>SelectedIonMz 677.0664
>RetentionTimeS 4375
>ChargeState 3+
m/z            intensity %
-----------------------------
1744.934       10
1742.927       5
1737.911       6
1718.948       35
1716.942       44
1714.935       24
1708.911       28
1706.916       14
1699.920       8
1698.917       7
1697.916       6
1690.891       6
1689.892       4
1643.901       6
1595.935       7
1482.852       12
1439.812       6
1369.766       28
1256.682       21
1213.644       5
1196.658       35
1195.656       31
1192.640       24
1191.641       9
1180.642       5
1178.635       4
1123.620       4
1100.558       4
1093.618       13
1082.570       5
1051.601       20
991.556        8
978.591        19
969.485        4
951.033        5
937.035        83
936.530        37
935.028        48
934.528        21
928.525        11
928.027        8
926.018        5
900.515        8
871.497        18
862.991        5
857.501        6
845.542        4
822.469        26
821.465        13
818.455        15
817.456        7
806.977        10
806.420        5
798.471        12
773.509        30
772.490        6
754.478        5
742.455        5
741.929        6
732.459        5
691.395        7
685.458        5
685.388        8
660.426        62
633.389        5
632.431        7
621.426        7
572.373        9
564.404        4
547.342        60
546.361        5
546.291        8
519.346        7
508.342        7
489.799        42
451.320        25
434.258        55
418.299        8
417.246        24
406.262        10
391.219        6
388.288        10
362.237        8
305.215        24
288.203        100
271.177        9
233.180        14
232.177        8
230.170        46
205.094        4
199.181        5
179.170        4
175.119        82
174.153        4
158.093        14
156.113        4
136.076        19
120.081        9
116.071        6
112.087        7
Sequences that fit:
- [TMTpro]-ELILYDK[TMTpro]EEIR (low, 50%)
- [TMTpro]-ELILYDK[TMTpro]EELR (low, 50%)
These differ only by I and L, which have the same mass.
Neutral mass: 2028.177 Da
Matched peaks, taking the likeliest candidate: 112.087: imm R-NH3; 136.076: imm Y; 158.093: y1-NH3; 175.119: y1; 271.177: y2-NH3; 288.203: y2; 305.215: intact tag; 406.262: a1; 417.246: y3; 434.258: b1; 489.799: y5(2+); 519.346: a2; 546.291: y4; 547.342: b2; 632.431: a3; 660.426: b3; 685.388: y8(2+); 691.395: internal K[TMTpro]EE; 741.929: y9(2+); 742.455: b7(2+); 773.509: b4; 798.471: y10(2+); 806.420: internal DK[TMTpro]EE; 806.977: b8(2+); 862.991: b9-NH3(2+); 871.497: b9(2+); 978.591: y5; 1051.601: b6; 1093.618: y6; 1256.682: y7; 1369.766: y8; 1482.852: y9; 1595.935: y10
Probably co-isolated: [TMTpro]-GPILSFASTR, 2+, precursor 676.90. Ions: 572.373: b3; 685.458: b4; 772.490: b5; 991.556: y9

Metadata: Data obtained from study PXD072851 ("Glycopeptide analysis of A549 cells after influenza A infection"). The sample: organism: Homo sapiens; influenza A virus; strain: A549; material: cells; fraction: F13. The digesting enzyme was trypsin. Fragmentation type: HCD.